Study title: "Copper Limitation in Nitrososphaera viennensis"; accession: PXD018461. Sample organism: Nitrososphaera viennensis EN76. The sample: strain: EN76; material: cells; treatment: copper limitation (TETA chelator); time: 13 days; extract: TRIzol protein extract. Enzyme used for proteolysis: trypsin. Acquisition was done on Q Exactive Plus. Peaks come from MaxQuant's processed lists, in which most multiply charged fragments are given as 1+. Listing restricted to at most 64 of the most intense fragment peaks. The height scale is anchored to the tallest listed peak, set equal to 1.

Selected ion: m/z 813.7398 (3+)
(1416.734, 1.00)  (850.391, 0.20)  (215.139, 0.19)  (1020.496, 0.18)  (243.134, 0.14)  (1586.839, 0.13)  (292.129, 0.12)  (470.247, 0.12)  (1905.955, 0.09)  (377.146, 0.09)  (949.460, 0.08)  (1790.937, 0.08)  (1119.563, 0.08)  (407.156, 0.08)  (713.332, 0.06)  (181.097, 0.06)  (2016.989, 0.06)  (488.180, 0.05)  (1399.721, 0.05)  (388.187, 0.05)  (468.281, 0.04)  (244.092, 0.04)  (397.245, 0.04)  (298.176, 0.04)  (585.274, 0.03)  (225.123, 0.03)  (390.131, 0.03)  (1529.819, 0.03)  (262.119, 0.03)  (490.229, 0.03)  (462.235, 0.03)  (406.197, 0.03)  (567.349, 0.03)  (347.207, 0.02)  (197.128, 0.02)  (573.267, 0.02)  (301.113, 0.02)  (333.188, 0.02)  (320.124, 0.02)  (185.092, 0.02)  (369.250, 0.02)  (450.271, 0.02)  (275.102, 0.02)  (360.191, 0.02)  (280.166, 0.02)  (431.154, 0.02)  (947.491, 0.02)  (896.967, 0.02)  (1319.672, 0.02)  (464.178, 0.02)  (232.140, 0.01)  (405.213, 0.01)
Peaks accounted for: y_2 (232.140), y_3 (333.188), y_4 (470.247), y_5 (585.274), y_6 (713.332), y_7 (850.391), y_8 (949.460), y_9 (1020.496), y_10 (1119.563), y_12 (1319.672), y_13 (1416.734), y_14 (1529.819), y_15 (1586.839), y_17 (1790.937), y_18 (1905.955), b_2 (243.134), b_3 (406.197), y_19-NH3 (2016.989), b_2-H2O (225.123), b_3-H2O (388.187), a_2 (215.139), int PS (185.092), int QD (244.092), int GFG (262.119), int IPS-H2O (280.166), int YQ (292.129), int IPS (298.176), int QDG (301.113), int DGF (320.124), int DGFG (377.146), int PSLV (397.245), int LYQ (405.213), int YQD (407.156), int YQDG (464.178), int PSLVA (468.281), int PSLVAV (567.349)
Sequences that fit:
- ELYQDGFGIPSLVAVHQDHTGR - near certain, 99%
Formula: C108H163N31O34; Error: -0.1 ppm; Share of listed intensity explained: 88%; Cleavages seen: 17 of 21; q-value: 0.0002; From protein: Ketol-acid reductoisomerase (NADP(+)) (ilvC, A0A060HPS6); Taxon: Nitrososphaera viennensis; Observed mass: 2438.198 Da